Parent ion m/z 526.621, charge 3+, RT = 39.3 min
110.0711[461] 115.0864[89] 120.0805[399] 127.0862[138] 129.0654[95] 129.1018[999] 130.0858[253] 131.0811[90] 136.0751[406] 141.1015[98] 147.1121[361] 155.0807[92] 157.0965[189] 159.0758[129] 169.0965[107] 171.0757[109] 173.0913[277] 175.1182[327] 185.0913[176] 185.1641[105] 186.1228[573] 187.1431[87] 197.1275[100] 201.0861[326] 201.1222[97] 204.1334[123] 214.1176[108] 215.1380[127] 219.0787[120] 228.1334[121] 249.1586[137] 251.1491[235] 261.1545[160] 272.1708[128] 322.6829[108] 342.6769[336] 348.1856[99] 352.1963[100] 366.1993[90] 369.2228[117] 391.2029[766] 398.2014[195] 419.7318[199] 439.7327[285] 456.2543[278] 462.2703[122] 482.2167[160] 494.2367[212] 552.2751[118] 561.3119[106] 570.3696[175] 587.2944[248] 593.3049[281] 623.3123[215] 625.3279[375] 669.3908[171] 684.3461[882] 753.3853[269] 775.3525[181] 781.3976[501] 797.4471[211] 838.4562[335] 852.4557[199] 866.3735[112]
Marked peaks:
a2	131.08
b2	159.08
y1	175.12
b5^2	249.16
y2	272.17
y6^2	342.68
y3-NH3	352.20
y3	369.22
y7^2	391.20
internal PTAQ	398.20
y4	456.25
y5	587.29
b7	669.39
y6	684.35
y7	781.40
b8	797.45
First choice: ASLKPTAQPPMSPPR, very strong
PTMs: none; Chemical formula: C69H116N20O20S; Theoretical neutral mass: 1576.8395 Da; Bonds covered: 10 of 14; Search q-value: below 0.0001; Source protein: Rho GTPase activating protein 1 (ARHGAP1, A0A671YF48); Position in protein: 216-230; Stretches of unproven order: A1-S2, L3-P5, T6-A7

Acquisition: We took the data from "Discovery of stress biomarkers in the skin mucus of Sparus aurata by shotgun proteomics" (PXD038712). Biological source: Sparus aurata. Conditions of this sample: material: skin mucus; treatment: hypoxia. Protease: trypsin. The data come from Q Exactive.